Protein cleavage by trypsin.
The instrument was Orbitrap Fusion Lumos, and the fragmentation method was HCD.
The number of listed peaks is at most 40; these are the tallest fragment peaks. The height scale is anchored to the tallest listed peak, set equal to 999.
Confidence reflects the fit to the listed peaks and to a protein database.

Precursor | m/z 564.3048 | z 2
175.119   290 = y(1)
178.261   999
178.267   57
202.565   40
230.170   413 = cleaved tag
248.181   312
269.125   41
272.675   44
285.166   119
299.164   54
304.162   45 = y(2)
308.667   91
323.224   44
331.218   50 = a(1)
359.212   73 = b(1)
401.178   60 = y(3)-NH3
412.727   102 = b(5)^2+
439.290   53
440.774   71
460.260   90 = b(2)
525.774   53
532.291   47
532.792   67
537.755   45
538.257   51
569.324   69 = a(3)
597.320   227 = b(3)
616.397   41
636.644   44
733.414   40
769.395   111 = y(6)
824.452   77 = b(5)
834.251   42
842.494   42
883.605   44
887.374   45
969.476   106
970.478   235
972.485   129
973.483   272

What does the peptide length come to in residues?
7 residues long.

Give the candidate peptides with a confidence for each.
[+229.1629]-ETHLNER
P(correct): 0.90

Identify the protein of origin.
Kelch repeat and BTB (POZ) domain containing 2 (Kbtbd2, G3HMP9), residues 540 to 546.